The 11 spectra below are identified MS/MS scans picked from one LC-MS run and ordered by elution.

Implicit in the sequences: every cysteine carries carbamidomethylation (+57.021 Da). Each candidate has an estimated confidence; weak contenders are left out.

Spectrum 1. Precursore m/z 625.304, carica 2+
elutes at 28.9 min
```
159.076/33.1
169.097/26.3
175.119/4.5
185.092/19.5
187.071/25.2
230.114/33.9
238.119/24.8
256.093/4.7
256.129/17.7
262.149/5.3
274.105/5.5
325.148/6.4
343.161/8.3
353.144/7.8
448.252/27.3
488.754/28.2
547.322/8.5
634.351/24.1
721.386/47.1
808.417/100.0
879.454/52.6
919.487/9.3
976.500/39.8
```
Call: ADSPASSSVSVSR (confidence 0.99)
Monoisotopic mass: 1248.5946 Da; Intensity explained: 91%; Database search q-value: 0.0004
Explained peaks: 159.076 a2, 169.097 int. PA, 175.119 y1, 185.092 int. SP, 187.071 b2, 238.119 int. SPA-H2O, 256.093 b3-H2O, 256.129 int. SPA, 262.149 y2, 274.105 b3, 343.161 int. SPAS, 353.144 b4-H2O, 448.252 y4, 488.754 y10^2, 547.322 y5, 634.351 y6, 721.386 y7, 808.417 y8, 879.454 y9, 976.500 y10

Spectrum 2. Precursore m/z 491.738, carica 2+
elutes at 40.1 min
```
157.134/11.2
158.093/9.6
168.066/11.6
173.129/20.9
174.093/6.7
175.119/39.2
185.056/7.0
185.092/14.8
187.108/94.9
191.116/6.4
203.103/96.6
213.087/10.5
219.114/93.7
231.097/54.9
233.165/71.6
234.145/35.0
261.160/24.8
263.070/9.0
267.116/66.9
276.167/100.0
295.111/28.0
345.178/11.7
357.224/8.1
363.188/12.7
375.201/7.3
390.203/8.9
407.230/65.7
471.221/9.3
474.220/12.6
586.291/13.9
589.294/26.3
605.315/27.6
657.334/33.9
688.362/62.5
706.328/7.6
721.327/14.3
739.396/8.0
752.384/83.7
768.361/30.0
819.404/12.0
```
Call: YMVTPDTR (confidence 0.99)
Monoisotopic mass: 981.4590 Da; Intensity explained: 28%; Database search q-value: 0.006
Explained peaks: 158.093 y1-NH3, 175.119 y1, 267.116 a2, 276.167 y2, 295.111 b2, 471.221 y4-NH3, 589.294 y5, 688.362 y6, 819.404 y7

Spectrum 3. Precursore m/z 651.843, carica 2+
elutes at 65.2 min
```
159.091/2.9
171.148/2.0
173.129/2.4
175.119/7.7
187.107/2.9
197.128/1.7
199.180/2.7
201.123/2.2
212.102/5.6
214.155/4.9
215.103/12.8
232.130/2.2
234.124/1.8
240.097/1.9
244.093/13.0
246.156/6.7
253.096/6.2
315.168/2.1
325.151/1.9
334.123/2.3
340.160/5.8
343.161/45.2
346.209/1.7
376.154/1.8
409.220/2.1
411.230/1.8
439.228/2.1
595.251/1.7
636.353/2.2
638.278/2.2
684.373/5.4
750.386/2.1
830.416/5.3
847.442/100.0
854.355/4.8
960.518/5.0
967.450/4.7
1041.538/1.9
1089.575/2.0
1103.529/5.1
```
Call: VDQIPNQVFSR (confidence 0.99)
Monoisotopic mass: 1301.6728 Da; Intensity explained: 75%; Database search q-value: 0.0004
Explained peaks: 175.119 y1, 187.107 a2, 212.102 int. PN, 215.103 b2, 244.093 int. DQ, 315.168 a3, 325.151 b3-H2O, 340.160 int. PNQ, 343.161 b3, 409.220 y3, 439.228 int. PNQV, 636.353 y5, 750.386 y6, 830.416 y7-NH3, 847.442 y7, 960.518 y8, 1041.538 b9

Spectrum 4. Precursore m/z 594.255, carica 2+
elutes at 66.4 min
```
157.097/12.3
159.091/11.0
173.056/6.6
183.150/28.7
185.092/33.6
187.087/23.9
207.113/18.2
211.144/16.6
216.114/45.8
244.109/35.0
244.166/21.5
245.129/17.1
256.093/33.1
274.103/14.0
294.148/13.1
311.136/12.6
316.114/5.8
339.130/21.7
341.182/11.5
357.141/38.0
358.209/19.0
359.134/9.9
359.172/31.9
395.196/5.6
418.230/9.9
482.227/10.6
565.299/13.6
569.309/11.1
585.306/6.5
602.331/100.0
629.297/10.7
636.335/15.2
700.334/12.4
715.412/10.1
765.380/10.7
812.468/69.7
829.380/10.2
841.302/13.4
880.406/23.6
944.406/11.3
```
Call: GWDEAFSTM(ox)K (confidence 0.99)
Monoisotopic mass: 1186.4965 Da; Intensity explained: 31%; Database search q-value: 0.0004
Explained peaks: 159.091 immonium W, 216.114 a2, 244.109 b2, 294.148 y2, 316.114 int. DEA, 359.134 b3, 395.196 y3, 418.230 y4-CH4SO, 482.227 y4, 565.299 y5-CH4SO, 629.297 y5, 636.335 y6-CH4SO, 700.334 y6, 765.380 y7-CH4SO, 829.380 y7, 880.406 y8-CH4SO, 944.406 y8
Probable second peptide in the scan: GDTTPLPFNPK (2+, m/z 593.81): 173.056 b2, 244.166 y2, 274.103 b3, 358.209 y3, 602.331 y5, 715.412 y6, 812.468 y7

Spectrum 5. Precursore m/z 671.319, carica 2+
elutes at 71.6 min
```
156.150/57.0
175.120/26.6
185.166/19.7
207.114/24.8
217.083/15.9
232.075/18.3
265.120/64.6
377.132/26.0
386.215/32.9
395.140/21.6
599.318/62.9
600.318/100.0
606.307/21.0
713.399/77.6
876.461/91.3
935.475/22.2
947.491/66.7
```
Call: FSCAYLVDNPR (confidence 0.99)
Monoisotopic mass: 1340.6183 Da; Intensity explained: 65%; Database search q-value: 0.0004
Explained peaks: 175.120 y1, 207.114 a2, 232.075 int. CA, 377.132 b3-H2O, 386.215 y3, 395.140 b3, 600.318 y5, 713.399 y6, 876.461 y7, 947.491 y8

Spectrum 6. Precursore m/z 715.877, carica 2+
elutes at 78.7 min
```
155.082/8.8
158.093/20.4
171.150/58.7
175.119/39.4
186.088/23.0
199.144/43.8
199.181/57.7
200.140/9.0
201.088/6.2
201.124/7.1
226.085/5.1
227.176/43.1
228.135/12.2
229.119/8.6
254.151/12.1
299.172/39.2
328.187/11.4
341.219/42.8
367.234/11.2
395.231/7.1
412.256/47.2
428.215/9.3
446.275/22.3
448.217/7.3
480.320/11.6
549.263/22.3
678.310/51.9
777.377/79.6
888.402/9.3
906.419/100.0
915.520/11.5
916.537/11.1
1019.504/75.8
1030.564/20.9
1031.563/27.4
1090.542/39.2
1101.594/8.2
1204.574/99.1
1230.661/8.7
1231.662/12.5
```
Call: ILNALEVETTGDR (confidence 0.99)
Monoisotopic mass: 1429.7413 Da; Intensity explained: 74%; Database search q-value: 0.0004
Explained peaks: 158.093 y1-NH3, 175.119 y1, 186.088 int. NA, 199.181 a2, 200.140 int. LN-CO, 201.124 int. EV-CO, 227.176 b2, 228.135 int. LN, 229.119 int. EV, 299.172 int. LNA, 341.219 b3, 395.231 b4-NH3, 412.256 b4, 428.215 int. NALE, 448.217 y4, 549.263 y5, 678.310 y6, 777.377 y7, 888.402 y8-H2O, 906.419 y8, 1019.504 y9, 1090.542 y10, 1204.574 y11

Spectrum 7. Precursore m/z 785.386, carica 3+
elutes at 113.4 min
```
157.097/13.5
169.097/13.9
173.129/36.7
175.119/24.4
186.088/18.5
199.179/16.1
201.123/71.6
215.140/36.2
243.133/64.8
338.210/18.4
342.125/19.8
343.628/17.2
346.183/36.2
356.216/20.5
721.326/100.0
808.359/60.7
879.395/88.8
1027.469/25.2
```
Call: EILINAPGGSVYNFASPYDNGR (confidence 0.90)
Monoisotopic mass: 2353.1339 Da; Intensity explained: 71%; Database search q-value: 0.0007
Explained peaks: 169.097 int. AP, 175.119 y1, 186.088 int. NA, 215.140 a2, 243.133 b2, 338.210 b3-H2O, 346.183 y3, 356.216 b3, 721.326 y6, 808.359 y7, 879.395 y8

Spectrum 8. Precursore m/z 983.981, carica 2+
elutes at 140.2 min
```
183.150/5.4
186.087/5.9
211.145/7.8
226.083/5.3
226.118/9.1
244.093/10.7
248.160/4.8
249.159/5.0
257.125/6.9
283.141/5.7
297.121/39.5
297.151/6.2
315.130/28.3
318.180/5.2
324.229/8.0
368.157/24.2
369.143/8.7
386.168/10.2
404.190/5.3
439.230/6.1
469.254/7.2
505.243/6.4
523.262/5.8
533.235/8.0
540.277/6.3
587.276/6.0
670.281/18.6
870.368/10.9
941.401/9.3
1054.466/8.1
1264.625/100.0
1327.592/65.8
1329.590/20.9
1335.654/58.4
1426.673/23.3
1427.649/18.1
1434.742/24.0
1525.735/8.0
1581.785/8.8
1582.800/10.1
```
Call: ENAAFVAPLLAAECSFEK (confidence 0.99)
Monoisotopic mass: 1965.9506 Da; Intensity explained: 67%; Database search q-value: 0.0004
Explained peaks: 183.150 int. PL-CO, 186.087 int. NA, 211.145 int. PL, 226.083 b2-H2O, 244.093 b2, 257.125 int. NAA, 297.121 b3-H2O, 315.130 b3, 318.180 int. AFV, 324.229 int. PLL, 368.157 b4-H2O, 369.143 b4-NH3, 386.168 b4, 404.190 int. NAAF, 505.243 a5, 533.235 b5, 670.281 y5, 870.368 y7, 941.401 y8, 1264.625 y11, 1335.654 y12, 1434.742 y13, 1581.785 y14, 1582.800 y14 M+1

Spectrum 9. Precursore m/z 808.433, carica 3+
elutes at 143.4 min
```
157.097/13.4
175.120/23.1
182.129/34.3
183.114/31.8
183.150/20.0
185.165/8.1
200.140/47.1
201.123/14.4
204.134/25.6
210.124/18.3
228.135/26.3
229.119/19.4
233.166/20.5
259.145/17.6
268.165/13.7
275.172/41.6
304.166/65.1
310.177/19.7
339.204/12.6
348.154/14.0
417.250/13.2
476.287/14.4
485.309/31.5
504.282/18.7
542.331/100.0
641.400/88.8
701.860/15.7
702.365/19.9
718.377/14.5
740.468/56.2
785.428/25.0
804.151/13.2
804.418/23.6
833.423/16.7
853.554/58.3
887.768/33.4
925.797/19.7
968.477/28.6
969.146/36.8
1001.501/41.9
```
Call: GVFISPYSTEFDNILVVGPIAGK (confidence 0.99)
Monoisotopic mass: 2422.2784 Da; Intensity explained: 61%; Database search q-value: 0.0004
Explained peaks: 157.097 b2, 183.114 int. IS-H2O, 200.140 int. NI-CO, 201.123 int. IS, 204.134 y2, 228.135 int. NI, 268.165 int. GPI, 275.172 y3, 304.166 b3, 339.204 int. GPIA, 348.154 int. SPY, 417.250 b4, 476.287 a5, 485.309 y5, 504.282 b5, 542.331 y6, 641.400 y7, 740.468 y8, 833.423 b8-H2O, 853.554 y9

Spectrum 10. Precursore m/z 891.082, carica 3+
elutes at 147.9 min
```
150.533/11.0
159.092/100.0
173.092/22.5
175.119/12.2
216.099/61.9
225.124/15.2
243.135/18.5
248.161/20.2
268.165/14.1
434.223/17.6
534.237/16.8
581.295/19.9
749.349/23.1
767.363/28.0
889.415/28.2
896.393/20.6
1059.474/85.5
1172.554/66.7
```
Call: TNFSTALTSFENWLYEEGFDATK (confidence 0.90)
Monoisotopic mass: 2670.2126 Da; Intensity explained: 80%; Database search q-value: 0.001
Explained peaks: 159.092 immonium W, 173.092 int. TA, 216.099 b2, 248.161 y2, 434.223 y4, 581.295 y5, 749.349 y7-H2O, 767.363 y7, 896.393 y8, 1059.474 y9, 1172.554 y10

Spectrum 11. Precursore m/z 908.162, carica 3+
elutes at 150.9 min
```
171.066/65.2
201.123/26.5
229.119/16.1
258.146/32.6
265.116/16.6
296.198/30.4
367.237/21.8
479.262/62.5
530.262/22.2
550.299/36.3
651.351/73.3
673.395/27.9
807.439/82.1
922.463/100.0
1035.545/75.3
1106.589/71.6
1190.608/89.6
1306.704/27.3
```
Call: GGGPSSTLGVTYILLSLALDGVTAGFQK (confidence 0.90)
Monoisotopic mass: 2721.4589 Da; Intensity explained: 81%; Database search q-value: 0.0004
Explained peaks: 201.123 int. VT, 229.119 int. LD, 258.146 y2-NH3, 265.116 int. TY, 479.262 y4, 550.299 y5, 651.351 y6, 807.439 y8, 922.463 y9, 1035.545 y10, 1106.589 y11, 1190.608 b13, 1306.704 y13

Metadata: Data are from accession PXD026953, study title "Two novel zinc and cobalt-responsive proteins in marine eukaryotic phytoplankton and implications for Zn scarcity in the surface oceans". The protein sample was treated with trypsin for digestion. Instrument used: Q Exactive.